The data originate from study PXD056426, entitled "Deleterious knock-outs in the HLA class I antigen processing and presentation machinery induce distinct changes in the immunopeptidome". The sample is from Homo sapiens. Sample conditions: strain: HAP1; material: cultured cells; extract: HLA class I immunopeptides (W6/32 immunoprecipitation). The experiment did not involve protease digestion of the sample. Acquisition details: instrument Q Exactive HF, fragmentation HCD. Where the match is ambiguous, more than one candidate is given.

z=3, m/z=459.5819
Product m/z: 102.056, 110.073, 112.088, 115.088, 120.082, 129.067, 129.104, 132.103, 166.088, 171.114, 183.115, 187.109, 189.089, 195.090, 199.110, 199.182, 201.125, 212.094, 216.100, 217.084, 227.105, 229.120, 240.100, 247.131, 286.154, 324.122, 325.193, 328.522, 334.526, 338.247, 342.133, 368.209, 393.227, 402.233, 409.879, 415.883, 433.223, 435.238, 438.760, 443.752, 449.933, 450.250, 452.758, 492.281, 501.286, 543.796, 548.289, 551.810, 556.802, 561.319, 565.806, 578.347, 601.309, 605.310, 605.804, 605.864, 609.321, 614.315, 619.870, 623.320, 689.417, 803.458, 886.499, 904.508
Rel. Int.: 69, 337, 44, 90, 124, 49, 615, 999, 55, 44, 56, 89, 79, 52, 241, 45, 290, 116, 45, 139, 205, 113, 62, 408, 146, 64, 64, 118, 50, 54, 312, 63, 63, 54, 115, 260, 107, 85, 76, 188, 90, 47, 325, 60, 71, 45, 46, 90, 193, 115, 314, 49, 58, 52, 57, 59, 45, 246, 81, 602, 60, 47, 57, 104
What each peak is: y1 +L = 132.10; y2 +D = 247.13; b2 +RE = 286.15; b3 +F = 433.22; b4 +K = 561.32; b5 +K = 689.42; b6 +N = 803.46; b6^2 = 402.23; b7 +T = 904.51; b7^2 = 452.76; b8^2 +P = 501.29; b9^2 +E = 565.81; b10^2 +D = 623.32; y2-H2O = 229.12; b6-H2O^2 = 393.23; b7-H2O = 886.50; b7-H2O^2 = 443.75; b8-H2O^2 = 492.28; b9-H2O^2 = 556.80; b10-H2O^2 = 614.32; internal TP-CO = 171.11; internal TP = 199.11; internal NT = 216.10; internal PE = 227.11; internal PED-H2O = 324.12; internal PED = 342.13; imm E = 102.06; imm R-NH3 = 112.09; imm F = 120.08
Interpretation: REFKKNTPEDL - 99%
Modifications: none
Molecular formula: C60H97N17O20
Calculated monoisotopic mass: 1375.7096 Da
Precursor error: +10.4 ppm
Bond coverage: 9 of 10
Source protein: Homeobox protein cut-like 1 (CUX1, P39880)
Protein positions: 39-49
Neutral mass: 1375.724 Da
Order not fixed by the main ion series: R1-E2